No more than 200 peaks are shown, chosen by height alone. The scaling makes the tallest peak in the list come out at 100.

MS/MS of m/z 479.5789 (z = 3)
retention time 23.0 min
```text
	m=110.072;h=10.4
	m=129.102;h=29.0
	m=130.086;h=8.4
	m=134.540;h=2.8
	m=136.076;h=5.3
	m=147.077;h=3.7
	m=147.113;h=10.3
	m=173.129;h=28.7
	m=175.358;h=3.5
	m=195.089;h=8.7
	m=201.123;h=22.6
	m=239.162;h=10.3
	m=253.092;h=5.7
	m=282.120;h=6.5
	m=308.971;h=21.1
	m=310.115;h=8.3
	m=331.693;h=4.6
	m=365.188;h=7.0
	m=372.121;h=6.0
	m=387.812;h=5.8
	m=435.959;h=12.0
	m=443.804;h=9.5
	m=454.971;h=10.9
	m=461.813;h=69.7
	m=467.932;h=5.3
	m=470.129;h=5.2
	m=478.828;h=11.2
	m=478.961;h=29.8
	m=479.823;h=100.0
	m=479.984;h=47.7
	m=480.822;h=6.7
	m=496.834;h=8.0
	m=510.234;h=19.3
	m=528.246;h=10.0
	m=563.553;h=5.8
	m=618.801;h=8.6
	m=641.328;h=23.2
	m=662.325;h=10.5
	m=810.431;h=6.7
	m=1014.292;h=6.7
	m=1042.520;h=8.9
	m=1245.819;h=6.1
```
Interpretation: ISGHDTGKLYAM[Oxidation]K, 0.99
Mods: oxidation on M12
Precursor error: +1.3 ppm
Bond coverage: 8 of 12
Protein: Ribosomal protein S6 kinase alpha-5 (RPS6KA5, O75582)
Organism: Homo sapiens
Measured neutral mass: 1435.715 Da
Stretches of unproven order: G3-H4, T6-K8, A11-M12
Annotated peaks:
- 147.11: y(1)
- 365.19: y(3)
- 528.25: y(4)
- 641.33: y(5)
- 1042.52: y(9)
- 618.80: y(11)++
- 662.33: y(12)++
- 201.12: b(2)
- 510.23: b(5)
- 129.10: y(1)-H2O
- 130.09: y(1)-NH3
- 173.13: a(2)
- 282.12: int SGH
- 310.12: int GHD
- 110.07: H immonium
- 136.08: Y immonium

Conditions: The sample under study is from Homo sapiens. Digest: trypsin. Fragmentation by HCD.